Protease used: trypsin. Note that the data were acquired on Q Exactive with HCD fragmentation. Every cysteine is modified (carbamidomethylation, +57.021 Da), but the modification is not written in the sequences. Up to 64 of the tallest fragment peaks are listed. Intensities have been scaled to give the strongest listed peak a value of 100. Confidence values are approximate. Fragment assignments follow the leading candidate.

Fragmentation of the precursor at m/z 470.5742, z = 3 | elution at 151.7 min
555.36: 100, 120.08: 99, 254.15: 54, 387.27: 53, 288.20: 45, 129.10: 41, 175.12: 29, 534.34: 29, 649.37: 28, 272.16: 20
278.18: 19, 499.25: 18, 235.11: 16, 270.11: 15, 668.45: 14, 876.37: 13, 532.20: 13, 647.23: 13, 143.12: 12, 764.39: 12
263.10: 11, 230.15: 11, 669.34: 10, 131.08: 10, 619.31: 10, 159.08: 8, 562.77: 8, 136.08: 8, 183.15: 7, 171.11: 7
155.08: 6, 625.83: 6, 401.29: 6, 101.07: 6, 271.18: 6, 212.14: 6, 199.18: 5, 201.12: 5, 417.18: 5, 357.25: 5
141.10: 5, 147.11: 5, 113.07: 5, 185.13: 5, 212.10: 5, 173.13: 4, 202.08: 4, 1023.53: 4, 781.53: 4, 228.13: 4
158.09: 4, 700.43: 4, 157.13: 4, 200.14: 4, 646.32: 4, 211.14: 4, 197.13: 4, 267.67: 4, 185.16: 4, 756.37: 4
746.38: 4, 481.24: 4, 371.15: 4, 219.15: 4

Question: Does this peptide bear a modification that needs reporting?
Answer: Modifications to report: none.

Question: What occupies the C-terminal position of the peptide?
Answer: The residue is arginine (R).

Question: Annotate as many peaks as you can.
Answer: y(1) +R (175.12), y(2) +L (288.20), y(3) +V (387.27), y(4) +F (534.34), y(4)++ (267.67), y(5) +D (649.37), y(6) +D (764.39), b(2) +KT (230.15), b(5) +PGD (499.25), b(6) +F (646.32), b(8) +DD (876.37), y(1)-NH3 (158.09), y(2)-NH3 (271.18), y(6)-H2O (746.38), b(2)-H2O (212.14), b(5)-H2O (481.24), internal-PG (155.08), internal-DF-CO (235.11), internal-DF (263.10), internal-PGD (270.11), internal-TPGD (371.15), internal-PGDF (417.18), internal-PGDFD (532.20), internal-PGDFDD (647.23), Imm-F (120.08)

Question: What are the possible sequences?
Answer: KTPGDFDDFVLR
Probability correct: 0.99
Could also be: none found

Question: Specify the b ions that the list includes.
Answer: b2, b5, b6 and b8.